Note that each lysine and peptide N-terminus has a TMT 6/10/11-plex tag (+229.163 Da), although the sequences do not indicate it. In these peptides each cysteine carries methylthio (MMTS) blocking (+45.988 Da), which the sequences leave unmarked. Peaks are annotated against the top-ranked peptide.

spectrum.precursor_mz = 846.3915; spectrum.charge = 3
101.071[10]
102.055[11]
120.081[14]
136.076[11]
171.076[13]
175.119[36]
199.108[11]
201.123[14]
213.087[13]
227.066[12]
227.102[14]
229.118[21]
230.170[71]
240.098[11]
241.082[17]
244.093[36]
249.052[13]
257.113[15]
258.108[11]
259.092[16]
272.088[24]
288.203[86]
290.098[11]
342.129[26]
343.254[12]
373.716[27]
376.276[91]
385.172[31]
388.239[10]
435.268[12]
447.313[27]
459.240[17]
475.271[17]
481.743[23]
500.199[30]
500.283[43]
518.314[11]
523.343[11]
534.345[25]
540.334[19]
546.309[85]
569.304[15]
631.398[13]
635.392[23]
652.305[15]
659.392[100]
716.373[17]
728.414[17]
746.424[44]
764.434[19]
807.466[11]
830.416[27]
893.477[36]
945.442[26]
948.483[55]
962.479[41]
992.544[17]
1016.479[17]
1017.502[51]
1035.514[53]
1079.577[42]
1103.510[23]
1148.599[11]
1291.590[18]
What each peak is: y1 175.119, y2 288.203, y4 500.283, b2 388.239, b3 475.271, b4 546.309, b5 659.392, b6 746.424, b8 948.483, b9 1035.514, b10 1148.599, y5-98 569.304, y6-98 716.373, y7-98 830.416, y8-98 945.442, y9-98 1016.479, y10-98 1103.510, y12-98 1291.590, b6-18 728.414, b9-18 1017.502, a4 518.314, a5 631.398, IS internal 201.123, PD internal 213.087, DL internal 229.118, SSD-18 internal 272.088, SSD internal 290.098, F immonium 120.081, tag ion 230.170
Peptide matches:
* SASAISSDSISTSADNFS[+79.9663]PDLR | 0.99
Calculated mass: 2536.1533 Da
Precursor mass error: -0.3 ppm
Bond coverage: 11 of 21
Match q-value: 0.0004
Protein match: Phosphatidylinositol-3,5-bisphosphate 3-phosphatase MTMR2 (Mtmr2, Q9Z2D1)
Protein positions: 41-62
Stretches of unproven order: S1-A2, S7-D8, S11-S18, P19-D20

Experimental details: The sample under study is from Mus musculus. The sample: strain: C57BL/6J; material: quadriceps muscle; extract: TiO2 phosphopeptide enrichment (acetyl-lysine flow-through); sex: male; mixed groups: young, aged, aged + Corylin, pooled reference. The peptides come from proteins digested with trypsin. Tandem mass spectra were obtained on Orbitrap Fusion Lumos.